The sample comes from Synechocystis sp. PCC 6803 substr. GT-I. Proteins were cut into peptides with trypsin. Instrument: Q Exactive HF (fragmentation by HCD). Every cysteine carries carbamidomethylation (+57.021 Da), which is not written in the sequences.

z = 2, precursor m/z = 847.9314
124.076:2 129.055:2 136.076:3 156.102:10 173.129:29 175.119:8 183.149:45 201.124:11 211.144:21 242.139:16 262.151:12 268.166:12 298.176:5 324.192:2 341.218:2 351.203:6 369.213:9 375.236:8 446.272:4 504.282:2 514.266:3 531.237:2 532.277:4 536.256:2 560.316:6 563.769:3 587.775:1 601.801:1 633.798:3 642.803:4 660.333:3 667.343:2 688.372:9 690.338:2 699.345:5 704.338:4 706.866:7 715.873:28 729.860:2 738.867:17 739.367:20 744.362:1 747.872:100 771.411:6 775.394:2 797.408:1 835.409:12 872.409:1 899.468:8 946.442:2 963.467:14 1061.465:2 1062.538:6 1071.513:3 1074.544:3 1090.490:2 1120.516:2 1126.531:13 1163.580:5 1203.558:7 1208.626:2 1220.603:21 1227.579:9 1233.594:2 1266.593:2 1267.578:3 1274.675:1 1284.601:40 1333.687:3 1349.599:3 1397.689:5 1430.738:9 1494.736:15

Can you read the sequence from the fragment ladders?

Neutral precursor mass: 1693.848 Da, from m/z 847.9314 at charge 2+.

y series, C-terminal end first, starting from the mass of water plus a proton (19.018):
y1 175.119: +156.101 = R
y2 262.151: +87.032 = S
y3 375.236: +113.085 = L/I
y4 446.272: +71.036 = A
y5 560.316: +114.044 = N
y6 688.372: +128.056 = Q
y7 835.409: +147.037 = M(+15.99)
y8 963.467: +128.058 = Q
y9 1126.531: +163.064 = Y
y10 1227.579: +101.048 = T
y11 1284.601: +57.022 = G
y12 1397.689: +113.088 = L/I
y13 1494.736: +97.047 = P
Spacing between the final y ion and MH+: 200.12 = a gap that fits L/I + S, or T + V (order open)

b series | from N-terminus | start H+ (1.007):
b2 201.124: +200.117 = a gap that fits L/I + S, or T + V (order open)
b3 298.176: +97.052 = P

Together the steps give {200.117}PLGTYQM(ox)QNALSR, with each open stretch written as its mass. Read L as L or I.

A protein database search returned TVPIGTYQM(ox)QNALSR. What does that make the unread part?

TV weighs 200.116, for the gap of 200.117.
Its calculated mass is 1693.846 Da, and the precursor gives 1693.848.

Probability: 99%
Ions assigned:
immonium Y 136.08
a2 173.13
y1 175.12
PI-CO internal 183.15
b2 201.12
PI internal 211.14
y2 262.15
PIG internal 268.17
b3 298.18
PIGT internal 369.21
y3 375.24
y4 446.27
PIGTY internal 532.28
y5 560.32
y9^2+ 563.77
y11-H2O^2+ 633.80
y11^2+ 642.80
PIGTYQ internal 660.33
y12-CH4SO^2+ 667.34
y6 688.37
y12-H2O^2+ 690.34
y12^2+ 699.35
y13-CH4SO^2+ 715.87
y13-H2O^2+ 738.87
y13-H2O^2+ iso1 739.37
y13^2+ 747.87
y7-CH4SO 771.41
y14^2+ 797.41
y7 835.41
y8-CH4SO 899.47
y8-NH3 946.44
y8 963.47
y9-CH4SO 1062.54
y9 1126.53
y10-CH4SO 1163.58
y11-CH4SO 1220.60
y10 1227.58
y11-H2O 1266.59
y11-NH3 1267.58
y11 1284.60
y12-CH4SO 1333.69
y12 1397.69
y13-CH4SO 1430.74
y13 1494.74